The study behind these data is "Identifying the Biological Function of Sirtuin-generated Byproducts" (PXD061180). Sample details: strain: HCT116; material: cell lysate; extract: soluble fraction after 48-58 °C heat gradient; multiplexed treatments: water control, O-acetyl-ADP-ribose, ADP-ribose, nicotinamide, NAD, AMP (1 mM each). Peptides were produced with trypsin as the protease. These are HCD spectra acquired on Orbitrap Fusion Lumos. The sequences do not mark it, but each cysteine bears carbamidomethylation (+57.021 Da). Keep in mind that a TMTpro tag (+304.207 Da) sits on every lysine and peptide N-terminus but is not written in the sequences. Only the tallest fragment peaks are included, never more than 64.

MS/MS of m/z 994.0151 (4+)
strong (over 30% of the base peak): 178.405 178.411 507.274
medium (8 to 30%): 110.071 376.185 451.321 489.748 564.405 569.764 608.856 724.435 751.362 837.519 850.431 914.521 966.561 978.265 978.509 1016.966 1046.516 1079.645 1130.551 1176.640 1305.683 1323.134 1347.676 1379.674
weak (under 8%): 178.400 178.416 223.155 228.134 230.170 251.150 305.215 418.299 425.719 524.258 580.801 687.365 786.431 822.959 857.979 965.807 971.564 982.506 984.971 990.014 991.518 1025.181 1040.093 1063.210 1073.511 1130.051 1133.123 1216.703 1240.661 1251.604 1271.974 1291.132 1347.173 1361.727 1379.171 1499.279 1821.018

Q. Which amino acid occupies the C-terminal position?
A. That is lysine (K).

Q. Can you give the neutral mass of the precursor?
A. The value is 3972.031 Da, the product of (m/z − 1.00728) and 4.

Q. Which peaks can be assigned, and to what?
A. imm H = 110.07 | intact tag = 305.22 | y1 = 451.32 | b2 = 507.27 | y2 = 564.41 | y7++ = 608.86 | b4-CH4SO = 687.37 | y3 = 724.44 | b4 = 751.36 | b5-CH4SO = 786.43 | y4 = 837.52 | b5 = 850.43 | y13++ = 857.98 | y14++ = 914.52 | y5 = 966.56 | b15++ = 1016.97 | b16++ = 1073.51 | y6 = 1079.65 | b17++ = 1130.05 | b17++ iso1 = 1130.55 | y7 = 1216.70 | y20++ = 1240.66 | b8 = 1251.60 | y22++ = 1361.73 | b23++ = 1379.17 | b23++ iso1 = 1379.67

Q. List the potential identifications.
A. SDPM(+15.99)VQCIIEESGEHIIAGAGELHLEICLK
Est. probability: 99%
Could also be: -

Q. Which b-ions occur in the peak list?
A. b2, b4, b5, b8, b15, b16, b17 and b23.

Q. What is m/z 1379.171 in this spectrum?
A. The ion observed at m/z 1379.171 is b23++. It represents the first 23 residues (SDPMVQCIIEESGEHIIAGAGEL), charge 2+.

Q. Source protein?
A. Elongation factor 2 (EEF2, P13639), residues 530 to 559.